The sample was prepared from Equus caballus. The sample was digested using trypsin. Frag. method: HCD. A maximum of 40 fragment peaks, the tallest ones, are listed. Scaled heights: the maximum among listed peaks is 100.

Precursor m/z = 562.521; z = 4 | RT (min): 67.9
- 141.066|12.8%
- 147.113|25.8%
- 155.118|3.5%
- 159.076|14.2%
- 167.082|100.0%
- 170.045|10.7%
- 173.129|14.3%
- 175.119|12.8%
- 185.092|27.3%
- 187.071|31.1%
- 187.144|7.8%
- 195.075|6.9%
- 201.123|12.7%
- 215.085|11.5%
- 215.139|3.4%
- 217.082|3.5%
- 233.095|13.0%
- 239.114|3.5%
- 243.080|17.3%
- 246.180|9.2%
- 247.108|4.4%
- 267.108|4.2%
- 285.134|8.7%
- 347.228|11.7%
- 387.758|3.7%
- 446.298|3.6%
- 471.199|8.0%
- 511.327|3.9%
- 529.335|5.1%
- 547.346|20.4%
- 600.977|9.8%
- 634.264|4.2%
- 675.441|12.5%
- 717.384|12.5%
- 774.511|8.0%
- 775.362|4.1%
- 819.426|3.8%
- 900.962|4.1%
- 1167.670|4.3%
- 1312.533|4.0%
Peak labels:
147.113	y1
215.139	y4-NH3++
233.095	a2
243.080	b2-H2O
246.180	y2
347.228	y3
387.758	y7++
446.298	y4
471.199	int. GFHE
529.335	y5-H2O
547.346	y5
600.977	y15+++
675.441	y6
717.384	y12++
774.511	y7
819.426	y14++
900.962	y15++
1167.670	y10
Assignment: EMGEYGFHEYTEVKTVTVK
Match confidence: very high
Chemical formula: C101H151N23O33S; Theoretical neutral mass: 2246.0565 Da; Explained intensity: 37%; Bonds covered: 11 of 18; Protein match: Aldehyde dehydrogenase 1A1 (ALDH1A1, P15437); Residues: 477-495; Taxon: Equus caballus; Stretches of unproven order: E1-E4, G6-F7, H8-E9, Y10-E12